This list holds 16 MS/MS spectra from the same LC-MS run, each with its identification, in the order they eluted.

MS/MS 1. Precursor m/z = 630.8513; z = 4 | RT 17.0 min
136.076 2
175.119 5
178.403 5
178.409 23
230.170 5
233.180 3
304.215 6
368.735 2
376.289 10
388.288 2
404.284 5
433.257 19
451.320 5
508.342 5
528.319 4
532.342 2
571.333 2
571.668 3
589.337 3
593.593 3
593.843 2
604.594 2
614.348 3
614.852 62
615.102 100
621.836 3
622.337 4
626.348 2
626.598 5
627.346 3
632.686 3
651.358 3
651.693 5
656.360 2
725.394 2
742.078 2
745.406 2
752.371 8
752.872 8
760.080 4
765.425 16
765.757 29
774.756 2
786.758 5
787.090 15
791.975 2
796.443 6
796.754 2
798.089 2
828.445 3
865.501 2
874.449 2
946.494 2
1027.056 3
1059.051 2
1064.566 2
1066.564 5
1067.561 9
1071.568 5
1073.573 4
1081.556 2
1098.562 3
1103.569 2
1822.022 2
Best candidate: (tmtpro)-VM(ox)EEEGLK(tmtpro)DEEK(tmtpro)R (almost certain, 99%)
Mods: a TMTpro tag on the N-terminus, oxidation on M2, a TMTpro tag on K8 and a TMTpro tag on K12
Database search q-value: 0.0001
From protein: Serine/threonine-protein kinase 38 (STK38, Q15208)
Location: 51-63
Assigned peaks: 175.119 y1, 304.215 y2^2, 368.735 y3^2, 865.501 y4, 433.257 y4^2, 791.975 y8^2, 528.319 y8^3, 571.333 y9^3, 614.348 y10^3, 1059.051 y12^2, 404.284 b1, 828.445 b9^2, 1027.056 y12-CH4SO^2, 745.406 b4-CH4SO, 874.449 b5-CH4SO, 376.289 a1, 614.852 prec-CH4SO^4, 626.348 prec-H2O^4, 626.598 prec-NH3^4, 571.668 y9^3 M+1, 615.102 prec-CH4SO^4 M+1

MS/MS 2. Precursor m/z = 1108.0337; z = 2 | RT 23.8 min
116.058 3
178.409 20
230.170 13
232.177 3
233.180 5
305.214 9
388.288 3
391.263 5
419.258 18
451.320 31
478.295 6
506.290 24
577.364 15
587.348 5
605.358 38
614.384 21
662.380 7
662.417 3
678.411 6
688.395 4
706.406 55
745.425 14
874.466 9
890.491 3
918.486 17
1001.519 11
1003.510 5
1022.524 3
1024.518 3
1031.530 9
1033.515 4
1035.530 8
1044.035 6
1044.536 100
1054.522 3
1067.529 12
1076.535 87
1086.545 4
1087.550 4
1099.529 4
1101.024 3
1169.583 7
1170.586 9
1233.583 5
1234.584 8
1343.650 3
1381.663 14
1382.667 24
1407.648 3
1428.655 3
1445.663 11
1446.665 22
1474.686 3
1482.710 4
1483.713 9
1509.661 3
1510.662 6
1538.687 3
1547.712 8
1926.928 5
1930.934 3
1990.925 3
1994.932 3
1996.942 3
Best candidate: (tmtpro)-NSVTPDM(ox)M(ox)EEMYK(tmtpro) (almost certain, 99%)
Mods: a TMTpro tag on the N-terminus, oxidation on M7, oxidation on M8 and a TMTpro tag on K13
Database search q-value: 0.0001
From protein: Large ribosomal subunit protein uL18 (RPL5, P46777)
Location: 229-241
Assigned peaks: 451.320 y1, 614.384 y2, 745.425 y3, 874.466 y4, 1003.510 y5, 1509.661 y9, 419.258 b1, 506.290 b2, 605.358 b3, 706.406 b4, 918.486 b6, 1086.545 y6-CH4SO, 1233.583 y7-CH4SO, 1445.663 y9-CH4SO, 587.348 b3-H2O, 688.395 b4-H2O, 1001.519 b7-CH4SO, 391.263 a1, 478.295 a2, 577.364 a3, 678.411 a4, 890.491 a6, 1099.529 prec-NH3^2, 305.214 cleaved tag, 1087.550 y6-CH4SO M+1, 1234.584 y7-CH4SO M+1

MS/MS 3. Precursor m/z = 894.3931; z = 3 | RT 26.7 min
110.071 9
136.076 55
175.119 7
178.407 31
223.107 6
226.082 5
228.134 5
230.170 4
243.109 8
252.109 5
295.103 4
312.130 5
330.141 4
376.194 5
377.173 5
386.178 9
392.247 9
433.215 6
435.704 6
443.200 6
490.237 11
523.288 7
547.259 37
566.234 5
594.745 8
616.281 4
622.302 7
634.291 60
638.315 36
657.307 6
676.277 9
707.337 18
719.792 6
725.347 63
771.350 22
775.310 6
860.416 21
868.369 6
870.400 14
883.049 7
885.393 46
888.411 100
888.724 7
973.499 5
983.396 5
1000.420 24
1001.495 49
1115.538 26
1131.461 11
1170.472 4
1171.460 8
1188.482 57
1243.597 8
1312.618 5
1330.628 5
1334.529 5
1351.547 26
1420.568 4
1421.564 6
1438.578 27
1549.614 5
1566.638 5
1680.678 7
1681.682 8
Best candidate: (tmtpro)-SMDSYLNQSYGMDNHSGGGGGSR (almost certain, 99%)
Mods: a TMTpro tag on the N-terminus
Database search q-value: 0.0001
From protein: DBIRD complex subunit ZNF326 (ZNF326, Q5BKZ1)
Location: 48-70
Assigned peaks: 175.119 y1, 376.194 y4, 433.215 y5, 490.237 y6, 547.259 y7, 634.291 y8, 771.350 y9, 386.178 y9^2, 885.393 y10, 443.200 y10^2, 1000.420 y11, 1131.461 y12, 566.234 y12^2, 1188.482 y13, 594.745 y13^2, 1351.547 y14, 676.277 y14^2, 1438.578 y15, 719.792 y15^2, 1566.638 y16, 1680.678 y17, 392.247 b1, 523.288 b2, 638.315 b3, 725.347 b4, 888.411 b5, 1001.495 b6, 1115.538 b7, 1243.597 b8, 1330.628 b9, 616.281 y8-H2O, 377.173 y9-H2O^2, 868.369 y10-NH3, 983.396 y11-NH3, 1170.472 y13-H2O, 1171.460 y13-NH3, 1334.529 y14-NH3, 1420.568 y15-H2O, 1421.564 y15-NH3, 1549.614 y16-NH3, 775.310 y16-NH3^2, 707.337 b4-H2O, 870.400 b5-H2O, 1312.618 b9-H2O, 860.416 a5, 973.499 a6, 888.724 prec-NH3^3, 228.134 internal-LN, 243.109 internal-NQ, 252.109 internal-NH, 312.130 internal-NQS-H2O, 330.141 internal-NQS, 110.071 immonium H, 136.076 immonium Y, 1681.682 y17 M+1

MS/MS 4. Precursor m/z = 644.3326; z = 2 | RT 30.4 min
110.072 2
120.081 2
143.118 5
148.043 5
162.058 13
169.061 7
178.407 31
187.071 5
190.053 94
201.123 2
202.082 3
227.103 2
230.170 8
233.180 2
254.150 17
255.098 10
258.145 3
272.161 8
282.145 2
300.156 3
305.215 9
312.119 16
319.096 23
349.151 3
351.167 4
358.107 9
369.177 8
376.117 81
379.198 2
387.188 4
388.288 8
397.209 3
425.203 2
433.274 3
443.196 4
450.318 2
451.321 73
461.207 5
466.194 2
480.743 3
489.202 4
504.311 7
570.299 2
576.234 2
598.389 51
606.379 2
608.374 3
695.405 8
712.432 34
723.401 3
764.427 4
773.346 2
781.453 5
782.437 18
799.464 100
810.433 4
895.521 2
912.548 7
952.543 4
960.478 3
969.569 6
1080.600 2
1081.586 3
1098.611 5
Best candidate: (ac)-M(ox)EGISNFK(tmtpro) (almost certain, 99%)
Mods: acetylation on the N-terminus, oxidation on M1 and a TMTpro tag on K8
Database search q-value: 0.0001
From protein: Lymphokine-activated killer T-cell-originated protein kinase (PBK, Q96KB5)
Location: 1-8
Assigned peaks: 451.321 y1, 598.389 y2, 712.432 y3, 799.464 y4, 912.548 y5, 969.569 y6, 1098.611 y7, 190.053 b1, 319.096 b2, 376.117 b3, 489.202 b4, 576.234 b5, 695.405 y3-NH3, 781.453 y4-H2O, 782.437 y4-NH3, 895.521 y5-NH3, 952.543 y6-NH3, 1080.600 y7-H2O, 1081.586 y7-NH3, 255.098 b2-CH4SO, 312.119 b3-CH4SO, 358.107 b3-H2O, 425.203 b4-CH4SO, 773.346 b7-CH4SO, 162.058 a1, 461.207 a4, 169.061 internal-EG-H2O, 187.071 internal-EG, 201.123 internal-IS, 202.082 internal-SN, 258.145 internal-GIS, 282.145 internal-EGI-H2O, 300.156 internal-EGI, 349.151 internal-SNF, 387.188 internal-EGIS, 120.081 immonium F, 305.215 cleaved tag

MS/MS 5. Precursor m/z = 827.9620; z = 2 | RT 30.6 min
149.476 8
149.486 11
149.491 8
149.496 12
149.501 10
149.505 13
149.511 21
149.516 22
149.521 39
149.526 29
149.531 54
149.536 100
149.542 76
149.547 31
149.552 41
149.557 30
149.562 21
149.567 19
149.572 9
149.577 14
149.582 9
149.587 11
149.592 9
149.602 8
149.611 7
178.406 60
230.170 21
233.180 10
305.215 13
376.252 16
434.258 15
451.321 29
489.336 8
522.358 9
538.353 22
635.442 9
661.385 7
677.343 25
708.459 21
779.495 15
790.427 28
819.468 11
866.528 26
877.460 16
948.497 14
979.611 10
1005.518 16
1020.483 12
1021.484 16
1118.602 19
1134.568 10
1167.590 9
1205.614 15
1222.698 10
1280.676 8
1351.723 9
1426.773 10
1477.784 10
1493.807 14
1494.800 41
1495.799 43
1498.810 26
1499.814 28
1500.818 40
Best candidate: (tmtpro)-ALGDEDDLAK(tmtpro) (highly likely, 90%)
Mods: a TMTpro tag on the N-terminus and a TMTpro tag on K10
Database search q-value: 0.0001
From protein: Myotubularin-related protein 12 (MTMR12, Q9C0I1)
Location: 727-736
Assigned peaks: 451.321 y1, 522.358 y2, 635.442 y3, 376.252 b1, 489.336 b2, 661.385 b4, 790.427 b5, 1020.483 b7, 305.215 cleaved tag

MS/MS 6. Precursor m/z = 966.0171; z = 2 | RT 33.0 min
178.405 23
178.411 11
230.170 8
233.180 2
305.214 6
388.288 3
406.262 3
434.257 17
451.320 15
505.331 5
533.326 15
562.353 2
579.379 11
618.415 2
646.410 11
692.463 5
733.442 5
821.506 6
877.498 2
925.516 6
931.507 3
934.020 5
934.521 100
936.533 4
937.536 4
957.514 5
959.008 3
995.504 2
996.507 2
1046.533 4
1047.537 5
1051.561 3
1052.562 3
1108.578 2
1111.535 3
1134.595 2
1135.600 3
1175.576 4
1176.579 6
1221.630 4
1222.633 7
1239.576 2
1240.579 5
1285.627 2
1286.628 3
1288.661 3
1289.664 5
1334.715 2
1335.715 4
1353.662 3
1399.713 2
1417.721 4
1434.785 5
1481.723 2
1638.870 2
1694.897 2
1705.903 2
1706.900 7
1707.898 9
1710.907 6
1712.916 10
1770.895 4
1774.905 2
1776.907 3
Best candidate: (tmtpro)-EVLSM(ox)DDEIQK(tmtpro) (almost certain, 99%)
Mods: a TMTpro tag on the N-terminus, oxidation on M5 and a TMTpro tag on K11
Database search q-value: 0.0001
From protein: Glutamine--fructose-6-phosphate aminotransferase [isomerizing] 1 (GFPT1, Q06210)
Location: 537-547
Assigned peaks: 451.320 y1, 579.379 y2, 692.463 y3, 821.506 y4, 936.533 y5, 1051.561 y6, 1285.627 y8, 434.257 b1, 533.326 b2, 646.410 b3, 733.442 b4, 995.504 b6, 1239.576 b8, 562.353 y2-NH3, 1134.595 y7-CH4SO, 1221.630 y8-CH4SO, 1334.715 y9-CH4SO, 931.507 b6-CH4SO, 1046.533 b7-CH4SO, 1175.576 b8-CH4SO, 1288.661 b9-CH4SO, 406.262 a1, 505.331 a2, 618.415 a3, 934.020 prec-CH4SO^2, 957.514 prec-NH3^2, 305.214 cleaved tag, 937.536 y5 M+1, 996.507 b6 M+1, 1047.537 b7-CH4SO M+1, 1052.562 y6 M+1, 1176.579 b8-CH4SO M+1

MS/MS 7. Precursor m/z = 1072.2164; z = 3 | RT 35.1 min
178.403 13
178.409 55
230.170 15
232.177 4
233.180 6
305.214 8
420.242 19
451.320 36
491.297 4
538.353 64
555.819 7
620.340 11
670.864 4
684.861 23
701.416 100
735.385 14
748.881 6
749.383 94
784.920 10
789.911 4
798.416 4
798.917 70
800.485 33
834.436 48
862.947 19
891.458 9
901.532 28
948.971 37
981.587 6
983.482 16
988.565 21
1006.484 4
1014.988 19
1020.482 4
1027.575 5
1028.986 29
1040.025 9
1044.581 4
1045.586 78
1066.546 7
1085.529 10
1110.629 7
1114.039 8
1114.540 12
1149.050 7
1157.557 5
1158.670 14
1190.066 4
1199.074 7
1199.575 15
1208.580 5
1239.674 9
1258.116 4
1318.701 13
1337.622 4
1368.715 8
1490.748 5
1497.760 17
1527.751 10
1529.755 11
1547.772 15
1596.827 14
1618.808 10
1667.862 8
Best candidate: (tmtpro)-DK(tmtpro)EEEEEVAGGDC(cam)IGSTVYSK(tmtpro) (almost certain, 99%)
Mods: a TMTpro tag on the N-terminus, a TMTpro tag on K2, carbamidomethylation on C13 and a TMTpro tag on K21
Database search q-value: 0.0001
From protein: Protein SAAL1 (SAAL1, Q96ER3)
Location: 13-33
Assigned peaks: 451.320 y1, 538.353 y2, 701.416 y3, 800.485 y4, 901.532 y5, 988.565 y6, 1045.586 y7, 1158.670 y8, 1318.701 y9, 1490.748 y11, 1547.772 y12, 1618.808 y13, 420.242 b1, 981.587 b3, 491.297 b3^2, 1110.629 b4, 555.819 b4^2, 1239.674 b5, 620.340 b5^2, 1368.715 b6, 684.861 b6^2, 1497.760 b7, 749.383 b7^2, 1596.827 b8, 798.917 b8^2, 1667.862 b9, 834.436 b9^2, 862.947 b10^2, 891.458 b11^2, 948.971 b12^2, 1028.986 b13^2, 1085.529 b14^2, 1114.039 b15^2, 1157.557 b16^2, 1027.575 y7-H2O, 1529.755 y12-H2O, 789.911 b8-H2O^2, 1020.482 b13-NH3^2, 1149.050 b16-NH3^2, 1199.074 b17-H2O^2, 1199.575 b17-NH3^2, 1066.546 prec-NH3^3, 305.214 cleaved tag, 1114.540 b15^2 M+1

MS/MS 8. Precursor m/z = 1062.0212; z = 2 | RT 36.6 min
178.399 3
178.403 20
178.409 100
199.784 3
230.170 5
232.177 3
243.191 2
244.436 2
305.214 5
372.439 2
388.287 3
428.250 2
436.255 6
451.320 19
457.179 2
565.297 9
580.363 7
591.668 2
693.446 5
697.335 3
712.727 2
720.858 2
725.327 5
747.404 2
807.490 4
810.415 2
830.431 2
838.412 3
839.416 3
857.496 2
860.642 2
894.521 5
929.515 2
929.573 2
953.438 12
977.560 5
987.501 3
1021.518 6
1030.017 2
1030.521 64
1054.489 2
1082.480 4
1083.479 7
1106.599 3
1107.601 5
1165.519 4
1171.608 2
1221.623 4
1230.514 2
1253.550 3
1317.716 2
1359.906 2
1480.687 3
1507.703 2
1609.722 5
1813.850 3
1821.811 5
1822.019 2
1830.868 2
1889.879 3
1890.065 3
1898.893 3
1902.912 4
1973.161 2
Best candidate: (tmtpro)-MEC(cam)LDEM(ox)SNLEK(tmtpro) (almost certain, 99%)
Mods: a TMTpro tag on the N-terminus, carbamidomethylation on C3, oxidation on M7 and a TMTpro tag on K12
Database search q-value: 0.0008
From protein: Breast cancer metastasis-suppressor 1-like protein (BRMS1L, Q5PSV4)
Location: 59-70
Assigned peaks: 451.320 y1, 580.363 y2, 693.446 y3, 807.490 y4, 894.521 y5, 436.255 b1, 565.297 b2, 725.327 b3, 838.412 b4, 953.438 b5, 1082.480 b6, 977.560 y6-CH4SO, 1106.599 y7-CH4SO, 1221.623 y8-CH4SO, 1165.519 b7-CH4SO, 697.335 a3, 810.415 a4, 1054.489 a6, 1030.017 prec-CH4SO^2, 305.214 cleaved tag

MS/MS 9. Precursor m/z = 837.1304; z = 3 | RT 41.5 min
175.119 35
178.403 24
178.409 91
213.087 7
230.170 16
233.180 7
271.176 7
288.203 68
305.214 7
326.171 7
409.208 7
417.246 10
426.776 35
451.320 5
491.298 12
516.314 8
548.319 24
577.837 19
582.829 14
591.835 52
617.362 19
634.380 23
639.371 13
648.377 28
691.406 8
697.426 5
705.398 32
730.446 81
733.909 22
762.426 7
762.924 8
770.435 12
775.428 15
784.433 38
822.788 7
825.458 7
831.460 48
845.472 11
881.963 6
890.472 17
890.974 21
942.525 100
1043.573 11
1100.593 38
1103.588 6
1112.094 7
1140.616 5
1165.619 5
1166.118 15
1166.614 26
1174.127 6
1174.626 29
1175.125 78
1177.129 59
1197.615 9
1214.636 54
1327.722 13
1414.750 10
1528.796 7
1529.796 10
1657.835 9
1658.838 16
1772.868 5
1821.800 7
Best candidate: (tmtpro)-K(tmtpro)DENSINGTPDITVEIR (almost certain, 99%)
Mods: a TMTpro tag on the N-terminus and a TMTpro tag on K1
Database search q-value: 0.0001
From protein: Glycogen debranching enzyme (AGL, P35573)
Location: 791-807
Assigned peaks: 175.119 y1, 288.203 y2, 417.246 y3, 516.314 y4, 617.362 y5, 730.446 y6, 845.472 y7, 942.525 y8, 1043.573 y9, 1100.593 y10, 1214.636 y11, 1327.722 y12, 1414.750 y13, 1528.796 y14, 1657.835 y15, 1772.868 y16, 426.776 b2^2, 491.298 b3^2, 548.319 b4^2, 591.835 b5^2, 648.377 b6^2, 705.398 b7^2, 733.909 b8^2, 784.433 b9^2, 890.472 b11^2, 271.176 y2-NH3, 1197.615 y11-NH3, 582.829 b5-H2O^2, 639.371 b6-H2O^2, 775.428 b9-H2O^2, 881.963 b11-NH3^2, 831.460 prec-NH3^3, 213.087 internal-PD, 326.171 internal-PDI, 305.214 cleaved tag, 890.974 b11^2 M+1, 1529.796 y14 M+1, 1658.838 y15 M+1

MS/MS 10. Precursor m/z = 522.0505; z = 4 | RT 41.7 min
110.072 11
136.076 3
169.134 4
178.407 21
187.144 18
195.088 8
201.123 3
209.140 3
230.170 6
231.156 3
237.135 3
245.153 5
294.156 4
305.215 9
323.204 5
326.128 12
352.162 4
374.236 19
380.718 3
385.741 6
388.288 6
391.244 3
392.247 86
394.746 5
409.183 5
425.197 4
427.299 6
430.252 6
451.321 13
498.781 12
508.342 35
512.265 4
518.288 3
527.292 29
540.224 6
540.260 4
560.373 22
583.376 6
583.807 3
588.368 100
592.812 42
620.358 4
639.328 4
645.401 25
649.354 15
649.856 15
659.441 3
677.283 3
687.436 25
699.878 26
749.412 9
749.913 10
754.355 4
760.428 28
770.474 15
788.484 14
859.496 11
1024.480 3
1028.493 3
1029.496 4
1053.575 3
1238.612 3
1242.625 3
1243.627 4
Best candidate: (tmtpro)-SPVVTIMGHVDHGK(tmtpro) (almost certain, 99%)
Mods: a TMTpro tag on the N-terminus and a TMTpro tag on K14
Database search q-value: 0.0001
From protein: Translation initiation factor IF-2, mitochondrial (MTIF2, P46199)
Location: 180-193
Assigned peaks: 451.321 y1, 508.342 y2, 645.401 y3, 323.204 y3^2, 760.428 y4, 380.718 y4^2, 859.496 y5, 430.252 y5^2, 498.781 y6^2, 1053.575 y7, 527.292 y7^2, 592.812 y8^2, 649.354 y9^2, 699.878 y10^2, 749.412 y11^2, 392.247 b1, 588.368 b3, 687.436 b4, 788.484 b5, 518.288 y7-H2O^2, 583.807 y8-H2O^2, 770.474 b5-H2O, 560.373 a3, 659.441 a4, 195.088 internal-GH, 201.123 internal-VT, 209.140 internal-HV-CO, 237.135 internal-HV, 294.156 internal-GHV, 326.128 internal-MGH, 352.162 internal-HVD, 409.183 internal-GHVD, 425.197 internal-MGHV, 110.072 immonium H, 305.215 cleaved tag, 649.856 y9^2 M+1, 749.913 y11^2 M+1

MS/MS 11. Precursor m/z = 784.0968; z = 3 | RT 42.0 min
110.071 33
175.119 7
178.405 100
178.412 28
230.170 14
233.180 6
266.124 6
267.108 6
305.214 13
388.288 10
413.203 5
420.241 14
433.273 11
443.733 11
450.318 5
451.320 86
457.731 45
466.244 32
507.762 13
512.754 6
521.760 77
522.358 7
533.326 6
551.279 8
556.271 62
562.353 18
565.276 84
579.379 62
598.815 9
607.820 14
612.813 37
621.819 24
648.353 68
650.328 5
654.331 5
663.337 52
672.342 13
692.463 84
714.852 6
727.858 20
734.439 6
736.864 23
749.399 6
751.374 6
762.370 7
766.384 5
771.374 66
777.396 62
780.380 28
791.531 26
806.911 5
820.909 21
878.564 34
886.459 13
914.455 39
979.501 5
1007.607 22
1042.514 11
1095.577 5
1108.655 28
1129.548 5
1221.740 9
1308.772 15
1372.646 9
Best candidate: (tmtpro)-DIDEHQSLTESVLQK(tmtpro) (almost certain, 99%)
Mods: a TMTpro tag on the N-terminus and a TMTpro tag on K15
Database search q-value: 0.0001
From protein: Centrosomal protein of 68 kDa (CEP68, Q76N32)
Location: 674-688
Assigned peaks: 451.320 y1, 579.379 y2, 692.463 y3, 791.531 y4, 878.564 y5, 1007.607 y6, 1108.655 y7, 1221.740 y8, 1308.772 y9, 420.241 b1, 533.326 b2, 648.353 b3, 777.396 b4, 914.455 b5, 457.731 b5^2, 1042.514 b6, 521.760 b6^2, 1129.548 b7, 565.276 b7^2, 621.819 b8^2, 672.342 b9^2, 736.864 b10^2, 780.380 b11^2, 886.459 b13^2, 562.353 y2-NH3, 512.754 b6-H2O^2, 556.271 b7-H2O^2, 612.813 b8-H2O^2, 663.337 b9-H2O^2, 727.858 b10-H2O^2, 771.374 b11-H2O^2, 820.909 b12-H2O^2, 749.399 a4, 266.124 internal-HQ, 267.108 internal-EH, 466.244 internal-HQSL, 110.071 immonium H, 305.214 cleaved tag

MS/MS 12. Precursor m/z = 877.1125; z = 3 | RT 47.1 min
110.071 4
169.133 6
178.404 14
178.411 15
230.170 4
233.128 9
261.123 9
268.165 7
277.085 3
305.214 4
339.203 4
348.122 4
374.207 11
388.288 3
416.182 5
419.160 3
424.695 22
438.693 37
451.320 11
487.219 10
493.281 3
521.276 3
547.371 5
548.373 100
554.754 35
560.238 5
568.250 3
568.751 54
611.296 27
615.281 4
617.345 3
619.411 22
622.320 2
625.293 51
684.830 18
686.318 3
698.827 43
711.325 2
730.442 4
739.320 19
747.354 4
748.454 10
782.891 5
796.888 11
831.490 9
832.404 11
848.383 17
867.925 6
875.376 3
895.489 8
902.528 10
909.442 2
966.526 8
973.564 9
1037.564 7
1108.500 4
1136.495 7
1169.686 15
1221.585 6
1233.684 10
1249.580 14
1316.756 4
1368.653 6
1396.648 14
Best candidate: (tmtpro)-C(cam)C(cam)NHPYLFPVAAM(ox)EAPK(tmtpro) (almost certain, 99%)
Mods: a TMTpro tag on the N-terminus, carbamidomethylation on C1, carbamidomethylation on C2, oxidation on M13 and a TMTpro tag on K17
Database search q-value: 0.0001
From protein: Chromodomain-helicase-DNA-binding protein 4 (CHD4, Q14839)
Location: 1018-1034
Assigned peaks: 451.320 y1, 548.373 y2, 619.411 y3, 748.454 y4, 895.489 y5, 966.526 y6, 1037.564 y7, 1233.684 y9, 617.345 y9^2, 739.320 b3, 438.693 b4^2, 487.219 b5^2, 1136.495 b6, 568.751 b6^2, 1249.580 b7, 625.293 b7^2, 1396.648 b8, 698.827 b8^2, 747.354 b9^2, 796.888 b10^2, 832.404 b11^2, 867.925 b12^2, 730.442 y4-H2O, 831.490 y5-CH4SO, 902.528 y6-CH4SO, 973.564 y7-CH4SO, 1169.686 y9-CH4SO, 1316.756 y10-CH4SO, 560.238 b6-NH3^2, 711.325 a3, 1108.500 a6, 1221.585 a7, 1368.653 a8, 233.128 internal-PY-CO, 261.123 internal-PY, 268.165 internal-PVA, 277.085 internal-M(ox)E, 339.203 internal-PVAA, 348.122 internal-AM(ox)E, 374.207 internal-PYL, 419.160 internal-AAM(ox)E, 521.276 internal-PYLF, 615.281 internal-PVAAM(ox)E, 110.071 immonium H, 305.214 cleaved tag

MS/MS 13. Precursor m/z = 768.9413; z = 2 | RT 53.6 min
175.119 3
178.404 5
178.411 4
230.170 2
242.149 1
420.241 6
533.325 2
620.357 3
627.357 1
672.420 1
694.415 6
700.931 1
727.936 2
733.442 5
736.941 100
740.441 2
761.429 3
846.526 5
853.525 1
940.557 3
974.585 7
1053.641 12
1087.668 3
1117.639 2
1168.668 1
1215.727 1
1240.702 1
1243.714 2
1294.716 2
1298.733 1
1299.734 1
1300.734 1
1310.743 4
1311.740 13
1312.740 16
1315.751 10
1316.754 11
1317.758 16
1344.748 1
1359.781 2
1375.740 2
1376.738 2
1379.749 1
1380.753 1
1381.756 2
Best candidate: (tmtpro)-DLSLLQIQM(ox)R (highly likely, 90%)
Mods: a TMTpro tag on the N-terminus and oxidation on M9
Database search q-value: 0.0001
Assigned peaks: 175.119 y1, 1117.639 y9, 420.241 b1, 533.325 b2, 620.357 b3, 733.442 b4, 846.526 b5, 974.585 b6, 1087.668 b7, 1215.727 b8, 627.357 y5-CH4SO, 740.441 y6-CH4SO, 853.525 y7-CH4SO, 940.557 y8-CH4SO, 1053.641 y9-CH4SO, 1344.748 b9-H2O, 736.941 prec-CH4SO^2

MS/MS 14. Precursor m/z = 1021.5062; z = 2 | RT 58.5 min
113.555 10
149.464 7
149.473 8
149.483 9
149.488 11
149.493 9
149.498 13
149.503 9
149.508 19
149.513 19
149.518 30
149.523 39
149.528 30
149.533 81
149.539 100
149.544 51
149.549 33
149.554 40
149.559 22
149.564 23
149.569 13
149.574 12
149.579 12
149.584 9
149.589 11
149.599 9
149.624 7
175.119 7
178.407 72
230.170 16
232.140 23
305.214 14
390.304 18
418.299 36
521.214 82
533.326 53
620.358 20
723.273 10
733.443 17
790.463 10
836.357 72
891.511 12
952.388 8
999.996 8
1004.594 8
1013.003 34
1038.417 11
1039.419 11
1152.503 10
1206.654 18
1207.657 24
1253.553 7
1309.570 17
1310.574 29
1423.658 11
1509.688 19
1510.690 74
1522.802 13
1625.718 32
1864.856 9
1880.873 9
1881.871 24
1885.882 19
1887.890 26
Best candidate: (tmtpro)-IDSLGTLSDLSDC(cam)EGR (almost certain, 99%)
Mods: a TMTpro tag on the N-terminus and carbamidomethylation on C13
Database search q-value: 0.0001
From protein: Histone-lysine N-methyltransferase 2B (KMT2B, Q9UMN6)
Location: 1737-1752
Assigned peaks: 175.119 y1, 232.140 y2, 521.214 y4, 723.273 y6, 836.357 y7, 1038.417 y9, 1309.570 y12, 1509.688 y14, 418.299 b1, 533.326 b2, 620.358 b3, 733.443 b4, 790.463 b5, 891.511 b6, 1004.594 b7, 1206.654 b9, 390.304 a1, 305.214 cleaved tag, 1039.419 y9 M+1, 1207.657 b9 M+1

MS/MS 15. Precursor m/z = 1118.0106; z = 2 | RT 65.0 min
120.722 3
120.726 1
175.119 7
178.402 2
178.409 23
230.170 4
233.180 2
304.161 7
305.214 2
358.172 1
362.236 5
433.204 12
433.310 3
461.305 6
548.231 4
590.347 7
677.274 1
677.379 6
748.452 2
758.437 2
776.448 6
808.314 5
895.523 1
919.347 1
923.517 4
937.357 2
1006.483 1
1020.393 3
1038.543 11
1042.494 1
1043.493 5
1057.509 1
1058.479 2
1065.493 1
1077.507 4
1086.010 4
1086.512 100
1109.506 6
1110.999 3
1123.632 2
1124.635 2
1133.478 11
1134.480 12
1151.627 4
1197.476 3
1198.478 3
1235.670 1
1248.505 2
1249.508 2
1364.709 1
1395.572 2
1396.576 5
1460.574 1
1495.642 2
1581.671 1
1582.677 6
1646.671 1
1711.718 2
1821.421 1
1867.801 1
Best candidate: (tmtpro)-GVESVFDIM(ox)EMEDEER (almost certain, 99%)
Mods: a TMTpro tag on the N-terminus and oxidation on M9
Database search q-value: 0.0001
From protein: U5 small nuclear ribonucleoprotein 200 kDa helicase (SNRNP200, O75643)
Location: 1978-1993
Assigned peaks: 175.119 y1, 304.161 y2, 433.204 y3, 548.231 y4, 677.274 y5, 808.314 y6, 937.357 y7, 1197.476 y9, 362.236 b1, 461.305 b2, 590.347 b3, 677.379 b4, 776.448 b5, 923.517 b6, 1038.543 b7, 1151.627 b8, 919.347 y7-H2O, 1020.393 y8-CH4SO, 1133.478 y9-CH4SO, 1248.505 y10-CH4SO, 1395.572 y11-CH4SO, 1581.671 y13-CH4SO, 758.437 b5-H2O, 433.310 a2, 748.452 a5, 895.523 a6, 1123.632 a8, 1086.010 prec-CH4SO^2, 1109.506 prec-NH3^2, 305.214 cleaved tag, 1124.635 a8 M+1, 1134.480 y9-CH4SO M+1, 1198.478 y9 M+1, 1249.508 y10-CH4SO M+1

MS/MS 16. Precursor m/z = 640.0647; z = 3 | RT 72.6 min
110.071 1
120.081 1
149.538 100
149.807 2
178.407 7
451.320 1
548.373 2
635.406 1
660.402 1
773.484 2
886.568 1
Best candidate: (tmtpro)-QNLLIFLHSPK(tmtpro) (highly likely, 90%)
Mods: a TMTpro tag on the N-terminus and a TMTpro tag on K11
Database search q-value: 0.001
From protein: KICSTOR complex protein SZT2 (SZT2, Q5T011)
Location: 2243-2253
Assigned peaks: 451.320 y1, 548.373 y2, 635.406 y3, 660.402 b3, 773.484 b4, 886.568 b5, 110.071 immonium H, 120.081 immonium F

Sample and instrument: The sample was prepared from Homo sapiens. Cells lysed in 8 M urea/EPPS, reduced (TCEP), alkylated (iodoacetamide), methanol-chloroform precipitated, trypsin digested, TMT labelled and fractionated; analysed on Orbitrap Fusion Lumos. Proteins were digested with trypsin. Fragment spectra were generated by HCD and measured on Orbitrap Fusion Lumos.